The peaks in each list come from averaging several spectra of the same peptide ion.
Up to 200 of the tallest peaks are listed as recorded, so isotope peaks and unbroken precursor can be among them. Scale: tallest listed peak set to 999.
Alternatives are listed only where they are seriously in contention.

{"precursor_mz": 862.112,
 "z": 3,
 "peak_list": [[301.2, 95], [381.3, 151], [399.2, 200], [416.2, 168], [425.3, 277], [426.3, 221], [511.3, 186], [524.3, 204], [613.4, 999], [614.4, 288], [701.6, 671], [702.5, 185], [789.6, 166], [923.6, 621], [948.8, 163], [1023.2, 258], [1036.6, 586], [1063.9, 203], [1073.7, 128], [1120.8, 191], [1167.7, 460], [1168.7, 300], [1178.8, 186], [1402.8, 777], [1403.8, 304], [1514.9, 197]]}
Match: VLNNTLQTADLPHMLFYGPPGTGK
P(correct): 90%
Formula: C117H182N30O34S; Intensity explained: 58%; Bonds covered: 6 of 23; Stretches of unproven order: V1-D10, P12-H13, F16-Y17, G18-K24
Fragment matches: y7 613.4; y13++ 701.6; y9 923.6; y10 1036.6; y11 1167.7; y11 isotope 1168.7; y7 isotope 614.4; b5-H2O 524.3; b19++ or y20-H2O++ 1063.9; y14 1514.9; y21-H2O++ 1120.8

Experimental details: The sample originates from Zea mays. Frag. method: HCD. The fragment scans are low resolution (about ±0.5 m/z).